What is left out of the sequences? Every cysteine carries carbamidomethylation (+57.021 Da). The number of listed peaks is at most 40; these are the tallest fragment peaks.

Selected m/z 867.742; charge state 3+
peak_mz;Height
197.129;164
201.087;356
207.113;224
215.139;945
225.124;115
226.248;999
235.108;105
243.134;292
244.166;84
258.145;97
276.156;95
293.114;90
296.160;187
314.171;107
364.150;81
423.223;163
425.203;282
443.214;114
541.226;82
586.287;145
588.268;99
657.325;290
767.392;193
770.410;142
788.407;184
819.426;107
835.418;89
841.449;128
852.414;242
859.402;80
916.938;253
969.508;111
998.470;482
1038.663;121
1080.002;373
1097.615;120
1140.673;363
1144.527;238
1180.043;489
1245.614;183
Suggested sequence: EIAEYYESDQKFEQAIAYFEK - 0.99
Calculated mass: 2600.1959 Da; Intensity explained: 71%; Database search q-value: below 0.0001; Precursor neutral mass: 2600.204 Da; Order taken from the database: E1-I2, S8-K11, F12-E13, E20-K21
Fragment annotation:
m/z 276.156: y2+
m/z 423.223: y3+
m/z 586.287: y4+
m/z 657.325: y5+
m/z 770.410: y6+
m/z 841.449: y7+
m/z 969.508: y8+
m/z 1245.614: y10+
m/z 852.414: y14++
m/z 916.938: y15++
m/z 998.470: y16++
m/z 1080.002: y17++
m/z 1144.527: y18++
m/z 1180.043: y19++
m/z 243.134: b2+
m/z 314.171: b3+
m/z 443.214: b4+
m/z 258.145: y2-H2O+
m/z 225.124: b2-H2O+
m/z 296.160: b3-H2O+
m/z 425.203: b4-H2O+
m/z 588.268: b5-H2O+
m/z 215.139: a2+
m/z 201.087: int AE
m/z 207.113: int AY-CO
m/z 235.108: int AY
m/z 293.114: int EY
m/z 364.150: int AEY

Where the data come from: The sample was obtained from Arabidopsis thaliana. Experimental condition: strain: Col-0; genotype: wild type; material: shoot; treatment: abscisic acid (ABA); dose: 50 µM; time: 90 min; extract: phosphopeptide enrichment (HAMMOC). Enzyme: trypsin. Instrument used: Q Exactive. Fragmentation used: HCD.